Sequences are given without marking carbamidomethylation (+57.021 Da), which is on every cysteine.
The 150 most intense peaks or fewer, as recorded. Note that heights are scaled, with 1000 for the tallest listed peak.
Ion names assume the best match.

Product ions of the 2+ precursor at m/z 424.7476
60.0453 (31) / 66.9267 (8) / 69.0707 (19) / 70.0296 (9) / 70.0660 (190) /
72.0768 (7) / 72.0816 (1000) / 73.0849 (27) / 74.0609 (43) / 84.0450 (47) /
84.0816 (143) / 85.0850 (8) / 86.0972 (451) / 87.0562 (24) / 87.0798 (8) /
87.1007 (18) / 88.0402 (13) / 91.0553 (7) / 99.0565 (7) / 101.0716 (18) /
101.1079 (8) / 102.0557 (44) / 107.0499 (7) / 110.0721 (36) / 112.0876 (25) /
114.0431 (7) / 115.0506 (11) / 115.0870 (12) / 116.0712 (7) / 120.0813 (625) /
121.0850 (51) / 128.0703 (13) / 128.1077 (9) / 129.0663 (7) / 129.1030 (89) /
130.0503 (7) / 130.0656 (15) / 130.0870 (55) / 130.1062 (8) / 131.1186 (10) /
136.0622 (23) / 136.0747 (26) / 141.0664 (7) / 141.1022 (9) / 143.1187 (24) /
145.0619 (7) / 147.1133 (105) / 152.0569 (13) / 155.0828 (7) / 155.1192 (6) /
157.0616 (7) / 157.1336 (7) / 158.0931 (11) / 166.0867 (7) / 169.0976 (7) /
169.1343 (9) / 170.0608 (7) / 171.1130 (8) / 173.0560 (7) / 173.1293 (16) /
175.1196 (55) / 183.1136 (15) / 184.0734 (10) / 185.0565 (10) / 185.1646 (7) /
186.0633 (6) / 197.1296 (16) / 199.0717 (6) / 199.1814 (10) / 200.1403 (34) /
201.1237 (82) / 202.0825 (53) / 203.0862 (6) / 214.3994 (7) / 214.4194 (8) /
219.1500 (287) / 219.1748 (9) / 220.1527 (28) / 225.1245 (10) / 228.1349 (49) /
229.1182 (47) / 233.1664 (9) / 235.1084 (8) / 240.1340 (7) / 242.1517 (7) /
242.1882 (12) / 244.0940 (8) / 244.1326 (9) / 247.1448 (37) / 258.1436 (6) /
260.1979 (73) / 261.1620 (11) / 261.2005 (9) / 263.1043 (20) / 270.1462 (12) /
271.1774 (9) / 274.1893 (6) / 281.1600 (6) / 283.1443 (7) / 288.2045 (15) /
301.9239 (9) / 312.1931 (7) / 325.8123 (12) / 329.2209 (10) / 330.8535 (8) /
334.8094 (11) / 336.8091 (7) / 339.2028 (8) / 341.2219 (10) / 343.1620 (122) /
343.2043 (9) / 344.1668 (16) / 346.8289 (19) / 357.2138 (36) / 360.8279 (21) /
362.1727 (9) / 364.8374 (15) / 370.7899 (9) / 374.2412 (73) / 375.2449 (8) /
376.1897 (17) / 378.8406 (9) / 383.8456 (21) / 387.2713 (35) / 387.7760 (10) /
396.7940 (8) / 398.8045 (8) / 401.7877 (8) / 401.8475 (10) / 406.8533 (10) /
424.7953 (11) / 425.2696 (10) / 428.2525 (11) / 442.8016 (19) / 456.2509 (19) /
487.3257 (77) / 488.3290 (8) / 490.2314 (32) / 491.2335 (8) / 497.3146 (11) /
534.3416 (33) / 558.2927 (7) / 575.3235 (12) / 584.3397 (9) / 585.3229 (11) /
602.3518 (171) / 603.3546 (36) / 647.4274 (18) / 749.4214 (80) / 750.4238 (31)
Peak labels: immonium V (72.0816) | immonium F (120.0813) | immonium L/I (86.0972) | a2 (219.1500) | y5 (602.3518) | immonium K-NH3 (84.0816) | internal DIN (343.1620) | y1 (147.1133) | y1-H2O (129.1030) | internal DI-CO (201.1237) | y6 (749.4214) | y4 (487.3257) | y2 (260.1979) | y3 (374.2412) | y1-NH3 (130.0870) | immonium F isotope (121.0850) | internal IN (228.1349) | internal DI (229.1182) | b2 (247.1448) | y3-NH3 (357.2138) | y5 isotope (603.3546) | internal IN-CO (200.1403) | internal FDIN (490.2314) | y6 isotope (750.4238) | a2 isotope (220.1527) | immonium V isotope (73.0849) | immonium N (87.0562) | internal FD (263.1043) | immonium L/I isotope (87.1007) | internal FDI (376.1897) | internal DIN isotope (344.1668) | immonium D (88.0402) | y2-H2O (242.1882) | y5-NH3 (585.3229) | internal INL (341.2219) | y2 isotope (261.2005) | b3 (362.1727) | y5-H2O (584.3397) | immonium K-NH3 isotope (85.0850) | immonium K (101.1079) | y4 isotope (488.3290) | internal FD-CO (235.1084) | internal FDIN isotope (491.2335) | y3 isotope (375.2449)
Possible peptides:
* VFDINLK (99%)
PTMs: none
Chemical formula: C40H65N9O11
Error: +0.3 ppm
Matched intensity: 72%
From protein: Myeloid cell nuclear differentiation antigen (MNDA, P41218)
Position in protein: 251-257

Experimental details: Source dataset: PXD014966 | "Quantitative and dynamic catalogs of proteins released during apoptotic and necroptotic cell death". Sampled organism(s): Homo sapiens. Experimental condition: treatment: vehicle (DMSO); time: 7 h; method: label-free. Enzymatic digestion was performed using trypsin. MS/MS fragmentation: HCD.